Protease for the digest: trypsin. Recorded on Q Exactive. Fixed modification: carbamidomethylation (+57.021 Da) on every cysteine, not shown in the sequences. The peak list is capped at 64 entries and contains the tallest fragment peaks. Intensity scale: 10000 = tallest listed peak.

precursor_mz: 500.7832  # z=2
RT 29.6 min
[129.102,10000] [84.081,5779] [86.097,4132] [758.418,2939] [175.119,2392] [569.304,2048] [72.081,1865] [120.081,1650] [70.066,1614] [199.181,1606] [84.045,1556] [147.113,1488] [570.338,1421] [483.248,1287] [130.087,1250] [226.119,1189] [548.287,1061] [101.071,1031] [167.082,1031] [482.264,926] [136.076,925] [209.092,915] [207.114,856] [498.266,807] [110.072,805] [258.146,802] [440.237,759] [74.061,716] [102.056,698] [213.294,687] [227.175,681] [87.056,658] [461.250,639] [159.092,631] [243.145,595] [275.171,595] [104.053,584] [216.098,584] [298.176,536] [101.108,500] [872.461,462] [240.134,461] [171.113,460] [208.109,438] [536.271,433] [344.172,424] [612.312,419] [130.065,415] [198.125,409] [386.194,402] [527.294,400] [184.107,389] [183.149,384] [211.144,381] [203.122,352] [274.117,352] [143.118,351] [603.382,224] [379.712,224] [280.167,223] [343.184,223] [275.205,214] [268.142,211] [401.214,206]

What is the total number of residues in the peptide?
It contains 8 residues.

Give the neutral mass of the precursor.
Mass (neutral) 999.552 Da, computed as (m/z − 1.00728) × 2.

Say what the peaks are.
m/z 147.113: y(1)+ +K
m/z 275.171: y(2)+ +Q
m/z 461.250: y(3)+ +W
m/z 548.287: y(4)+ +S
m/z 758.418: y(6)+ +PL
m/z 379.712: y(6)++
m/z 872.461: y(7)+ +N
m/z 243.145: b(2)+ +KN
m/z 129.102: y(1)-H2O+
m/z 130.087: y(1)-NH3+
m/z 258.146: y(2)-NH3+
m/z 226.119: b(2)-NH3+
m/z 101.108: a(1)+
m/z 280.167: int(PLS-H2O)
m/z 298.176: int(PLS)
m/z 612.312: int(PLSWQ)
m/z 70.066: Imm-P
m/z 84.045: Imm-Q-NH3
m/z 84.081: Imm-K-NH3
m/z 86.097: Imm-L/I
m/z 87.056: Imm-N
m/z 101.071: Imm-Q
m/z 159.092: Imm-W

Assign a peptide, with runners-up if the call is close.
KNPLSWQK - 0.99

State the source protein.
Signal peptidase complex subunit 1 (DPMN_119604, A0A9D4JS31), residues 78 to 85.

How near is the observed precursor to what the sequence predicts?
m/z calculated: 500.7824. Resulting error: +1.7 ppm.